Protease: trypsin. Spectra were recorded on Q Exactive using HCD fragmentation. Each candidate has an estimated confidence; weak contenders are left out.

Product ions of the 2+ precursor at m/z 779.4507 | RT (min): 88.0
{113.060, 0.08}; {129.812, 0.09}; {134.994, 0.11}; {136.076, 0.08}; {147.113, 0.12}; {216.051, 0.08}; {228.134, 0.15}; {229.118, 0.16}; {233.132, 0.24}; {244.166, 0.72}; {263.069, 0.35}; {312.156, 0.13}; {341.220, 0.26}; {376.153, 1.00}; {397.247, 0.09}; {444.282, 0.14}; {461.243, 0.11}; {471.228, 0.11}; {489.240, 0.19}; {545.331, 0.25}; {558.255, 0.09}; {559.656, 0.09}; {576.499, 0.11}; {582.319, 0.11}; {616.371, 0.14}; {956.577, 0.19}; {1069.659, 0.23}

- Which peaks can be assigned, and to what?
  147.113 y1; 244.166 y2; 444.282 y4; 545.331 y5; 616.371 y6; 956.577 y9; 1069.659 y10; 229.118 b2; 376.153 b3; 489.240 b4; 312.156 b3-CH4SO; 471.228 b4-H2O; 461.243 a4; 228.134 int(IN); 263.069 int(DM(+15.99)); 341.220 int(IIN)

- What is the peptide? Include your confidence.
  LDM(+15.99)IINLLATSLPK
Assignment confidence: 0.99

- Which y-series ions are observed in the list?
  y1, y2, y4, y5, y6, y9 and y10.